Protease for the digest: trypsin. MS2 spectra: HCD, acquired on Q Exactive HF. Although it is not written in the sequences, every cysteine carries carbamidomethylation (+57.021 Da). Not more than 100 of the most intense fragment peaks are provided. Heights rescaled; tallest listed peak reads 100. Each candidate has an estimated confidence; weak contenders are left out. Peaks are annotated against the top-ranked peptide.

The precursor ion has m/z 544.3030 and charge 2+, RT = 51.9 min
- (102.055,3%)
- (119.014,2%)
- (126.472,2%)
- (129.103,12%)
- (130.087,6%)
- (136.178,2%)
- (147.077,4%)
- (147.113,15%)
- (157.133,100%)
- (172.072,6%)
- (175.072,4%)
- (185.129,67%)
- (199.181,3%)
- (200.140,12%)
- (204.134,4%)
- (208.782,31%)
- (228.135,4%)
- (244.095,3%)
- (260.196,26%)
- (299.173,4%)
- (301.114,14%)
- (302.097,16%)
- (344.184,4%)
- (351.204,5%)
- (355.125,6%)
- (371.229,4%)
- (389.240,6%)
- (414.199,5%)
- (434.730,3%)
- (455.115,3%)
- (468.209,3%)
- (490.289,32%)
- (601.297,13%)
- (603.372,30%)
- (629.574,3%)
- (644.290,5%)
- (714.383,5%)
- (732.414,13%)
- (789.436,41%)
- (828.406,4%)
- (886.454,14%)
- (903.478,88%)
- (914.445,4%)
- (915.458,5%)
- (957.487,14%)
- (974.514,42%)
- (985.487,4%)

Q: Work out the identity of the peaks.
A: 147.113 -> y1, 260.196 -> y2, 389.240 -> y3, 490.289 -> y4, 603.372 -> y5, 732.414 -> y6, 789.436 -> y7, 903.478 -> y8, 974.514 -> y9, 185.129 -> b2, 299.173 -> b3, 828.406 -> b8, 129.103 -> y1-H2O, 130.087 -> y1-NH3, 371.229 -> y3-H2O, 886.454 -> y8-NH3, 957.487 -> y9-NH3, 468.209 -> b5-NH3, 157.133 -> a2, 172.072 -> int NG, 301.114 -> int NGE, 344.184 -> int EIT, 414.199 -> int NGEI, 102.055 -> Imm-E

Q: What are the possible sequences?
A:
1. LANGEITEIK (high)
Likely interfering peptide: SSSNISYFGK/2 at m/z 545.26, with 175.072 -> b2, 204.134 -> y2, 351.204 -> y3, 601.297 -> y5, 714.383 -> y6, 915.458 -> y8